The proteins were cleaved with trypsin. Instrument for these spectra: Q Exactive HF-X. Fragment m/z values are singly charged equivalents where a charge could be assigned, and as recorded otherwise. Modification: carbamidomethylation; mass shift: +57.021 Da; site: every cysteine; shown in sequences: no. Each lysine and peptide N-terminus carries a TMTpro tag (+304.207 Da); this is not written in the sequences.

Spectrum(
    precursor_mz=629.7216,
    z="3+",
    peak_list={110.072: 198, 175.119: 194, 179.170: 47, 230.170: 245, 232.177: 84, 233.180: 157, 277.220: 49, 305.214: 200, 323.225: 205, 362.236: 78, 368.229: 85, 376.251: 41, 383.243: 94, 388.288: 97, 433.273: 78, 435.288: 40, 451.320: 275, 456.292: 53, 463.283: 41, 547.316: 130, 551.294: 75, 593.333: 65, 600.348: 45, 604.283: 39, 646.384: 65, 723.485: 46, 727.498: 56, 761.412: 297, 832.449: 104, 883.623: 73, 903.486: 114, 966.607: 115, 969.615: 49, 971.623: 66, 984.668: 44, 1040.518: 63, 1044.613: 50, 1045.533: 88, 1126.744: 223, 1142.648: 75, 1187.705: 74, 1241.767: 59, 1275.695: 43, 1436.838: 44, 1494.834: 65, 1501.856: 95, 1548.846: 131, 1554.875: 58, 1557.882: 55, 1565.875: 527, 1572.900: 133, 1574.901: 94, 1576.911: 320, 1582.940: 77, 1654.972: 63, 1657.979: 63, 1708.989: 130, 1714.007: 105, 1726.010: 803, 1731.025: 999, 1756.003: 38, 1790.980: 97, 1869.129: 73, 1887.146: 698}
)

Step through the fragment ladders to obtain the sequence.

Precursor at m/z 629.7216 and 3+, hence neutral mass 1886.143 Da.

Beginning at water plus a proton (19.018), read the y ions from the C-terminus:
y1 451.320: +432.302 = K(+304.21)
y2 883.623: +432.303 = K(+304.21)
y3 984.668: +101.045 = T
y5 1126.744: +142.076 = tentatively A + A
y6 1241.767: +115.023 = D
Between the last y ion and the whole peptide (MH+): 645.38 = a gap (residues unknown)

Take a proton (1.007) as the start and read the b series from the N-terminus:
b1 362.236: +361.229 = G with the terminal +304.21
b2 433.273: +71.037 = A
b3 547.316: +114.043 = N
b4 646.384: +99.068 = V
b5 761.412: +115.028 = D
b6 832.449: +71.037 = A
b7 903.486: +71.037 = A
b9 1436.838: +533.352 = perhaps K(+304.21) + T (order unknown)
From the last b ion to the whole peptide (MH+ - H2O): 432.30 = K(+304.21)

It matches GANVDAATKK, which is 1886.141 Da by calculation.

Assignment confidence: very high
Ions assigned: prec at 1887.146, b5 at 761.412, y1 at 451.320, y5 at 1126.744, intact tag at 305.214, b3 at 547.316, b7 at 903.486, b6 at 832.449, b1 at 362.236, b2 at 433.273, y2 at 883.623, b4 at 646.384, y6 at 1241.767, b9 at 1436.838, y3 at 984.668